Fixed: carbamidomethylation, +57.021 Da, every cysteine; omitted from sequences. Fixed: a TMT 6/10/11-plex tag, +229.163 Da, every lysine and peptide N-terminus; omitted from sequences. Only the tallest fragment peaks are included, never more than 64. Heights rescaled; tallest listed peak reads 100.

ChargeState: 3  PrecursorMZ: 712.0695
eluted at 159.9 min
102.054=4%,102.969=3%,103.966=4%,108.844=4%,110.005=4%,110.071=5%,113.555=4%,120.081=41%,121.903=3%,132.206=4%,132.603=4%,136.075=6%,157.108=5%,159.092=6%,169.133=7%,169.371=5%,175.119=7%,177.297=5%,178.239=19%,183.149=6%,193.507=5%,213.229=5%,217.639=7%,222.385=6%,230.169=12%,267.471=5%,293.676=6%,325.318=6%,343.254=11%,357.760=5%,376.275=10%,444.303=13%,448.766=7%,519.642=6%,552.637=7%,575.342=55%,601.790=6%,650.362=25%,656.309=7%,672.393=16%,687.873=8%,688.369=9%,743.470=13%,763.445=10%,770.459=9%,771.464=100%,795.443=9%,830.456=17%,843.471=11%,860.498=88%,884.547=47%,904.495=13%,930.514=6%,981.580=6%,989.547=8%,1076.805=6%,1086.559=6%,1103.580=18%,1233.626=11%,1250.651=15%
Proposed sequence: ITMPVIFNEPLSFLQR - firm
Modifications: only the fixed ones; Elemental formula: C97[13C]4H161N22[15N]O25S; Precursor error: +0.4 ppm; Explained intensity: 66%; Protein match: Oxysterol-binding protein (OSBPL1A, A0ABI7WE52); Position in protein: 564-579; Observed mass: 2133.187 Da
Annotation:
102.054=4% = immonium E,102.969=3% = none,103.966=4% = none,108.844=4% = none,110.005=4% = none,110.071=5% = none,113.555=4% = none,120.081=41% = immonium F,121.903=3% = none,132.206=4% = none,132.603=4% = none,136.075=6% = none,157.108=5% = y(1)-H2O,159.092=6% = none,169.133=7% = none,169.371=5% = none,175.119=7% = y(1),177.297=5% = none,178.239=19% = none,183.149=6% = none,193.507=5% = none,213.229=5% = none,217.639=7% = none,222.385=6% = none,230.169=12% = whole tag,267.471=5% = none,293.676=6% = none,325.318=6% = none,343.254=11% = b(1),357.760=5% = none,376.275=10% = none,444.303=13% = b(2),448.766=7% = none,519.642=6% = none,552.637=7% = none,575.342=55% = b(3),601.790=6% = none,650.362=25% = y(5),656.309=7% = none,672.393=16% = b(4),687.873=8% = none,688.369=9% = none,743.470=13% = a(5),763.445=10% = y(6),770.459=9% = none,771.464=100% = b(5),795.443=9% = none,830.456=17% = none,843.471=11% = y(7)-NH3,860.498=88% = y(7),884.547=47% = b(6),904.495=13% = none,930.514=6% = none,981.580=6% = none,989.547=8% = y(8),1076.805=6% = none,1086.559=6% = y(9)-NH3,1103.580=18% = y(9),1233.626=11% = y(10)-NH3,1250.651=15% = y(10)

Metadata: The biological material was derived from Felis catus. The sample: material: kidney medulla. Digested with trypsin. The instrument in this experiment was Orbitrap Fusion Lumos.